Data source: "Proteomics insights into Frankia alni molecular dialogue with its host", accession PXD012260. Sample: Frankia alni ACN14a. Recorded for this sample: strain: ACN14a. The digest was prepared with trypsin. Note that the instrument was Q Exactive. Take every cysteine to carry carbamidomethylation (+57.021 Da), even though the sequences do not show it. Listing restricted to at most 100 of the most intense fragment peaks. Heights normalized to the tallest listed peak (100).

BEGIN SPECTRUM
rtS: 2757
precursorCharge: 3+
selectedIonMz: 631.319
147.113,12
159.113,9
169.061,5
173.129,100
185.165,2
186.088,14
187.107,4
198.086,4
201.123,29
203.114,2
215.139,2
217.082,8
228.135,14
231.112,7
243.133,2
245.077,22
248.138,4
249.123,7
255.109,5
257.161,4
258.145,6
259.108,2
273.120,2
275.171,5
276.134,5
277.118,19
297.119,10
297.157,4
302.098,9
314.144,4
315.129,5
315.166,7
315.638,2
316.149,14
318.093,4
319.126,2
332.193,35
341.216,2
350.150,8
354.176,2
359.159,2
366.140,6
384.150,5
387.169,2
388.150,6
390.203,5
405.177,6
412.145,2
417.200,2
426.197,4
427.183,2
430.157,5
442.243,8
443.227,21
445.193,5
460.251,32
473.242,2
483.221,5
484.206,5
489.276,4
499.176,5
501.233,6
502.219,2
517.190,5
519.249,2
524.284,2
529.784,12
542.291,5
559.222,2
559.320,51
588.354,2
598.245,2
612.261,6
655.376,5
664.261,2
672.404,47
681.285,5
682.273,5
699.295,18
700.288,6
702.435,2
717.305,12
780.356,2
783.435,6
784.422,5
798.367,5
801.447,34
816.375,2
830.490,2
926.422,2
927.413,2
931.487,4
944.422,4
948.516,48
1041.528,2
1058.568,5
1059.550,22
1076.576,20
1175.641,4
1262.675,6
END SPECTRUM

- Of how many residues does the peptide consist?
  The peptide has 17 residues.

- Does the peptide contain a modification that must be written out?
  No.

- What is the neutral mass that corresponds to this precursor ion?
  With 1.00728 as the proton mass, (m/z − 1.00728) × 3 = 1890.935 Da.

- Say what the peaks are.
  147.113 = y1 | 275.171 = y2 | 332.193 = y3 | 460.251 = y4 | 559.320 = y5 | 672.404 = y6 | 801.447 = y7 | 948.516 = y8 | 1076.576 = y9 | 1175.641 = y10 | 1262.675 = y11 | 201.123 = b2 | 316.149 = b3 | 445.193 = b4 | 502.219 = b5 | 717.305 = b7 | 816.375 = b8 | 257.161 = y2-H2O | 258.145 = y2-NH3 | 315.166 = y3-NH3 | 442.243 = y4-H2O | 443.227 = y4-NH3 | 542.291 = y5-NH3 | 655.376 = y6-NH3 | 783.435 = y7-H2O | 784.422 = y7-NH3 | 931.487 = y8-NH3 | 1058.568 = y9-H2O | 1059.550 = y9-NH3 | 529.784 = y9-H2O(2+) | 427.183 = b4-H2O | 484.206 = b5-H2O | 612.261 = b6-H2O | 699.295 = b7-H2O | 798.367 = b8-H2O | 926.422 = b9-H2O | 927.413 = b9-NH3 | 173.129 = a2 | 417.200 = a4 | 159.113 = int SV-CO | 186.088 = int GQ | 187.107 = int SV | 215.139 = int EI-CO | 217.082 = int DE-CO | 228.135 = int VQ | 243.133 = int EI | 245.077 = int DE | 248.138 = int QF-CO | 249.123 = int FE-CO | 255.109 = int GQS-H2O | 259.108 = int FE-H2O | 273.120 = int GQS | 276.134 = int QF | 277.118 = int FE | 297.119 = int EGQ-H2O | 302.098 = int DEG | 314.144 = int QGQ | 315.129 = int EGQ | 341.216 = int IVQ | 387.169 = int QFE-H2O | 390.203 = int FEI | 405.177 = int QFE | 430.157 = int DEGQ

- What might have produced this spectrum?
  SLDEGQSVQFEIVQGQK, 99%

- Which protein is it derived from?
  Major cold shock protein, ssDNA-binding property (cspA, Q0RAX7), residues 41 to 57.

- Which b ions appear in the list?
  b2, b3, b4, b5, b7 and b8.

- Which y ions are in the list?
  y1, y2, y3, y4, y5, y6, y7, y8, y9, y10 and y11.

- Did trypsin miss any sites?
  It has none.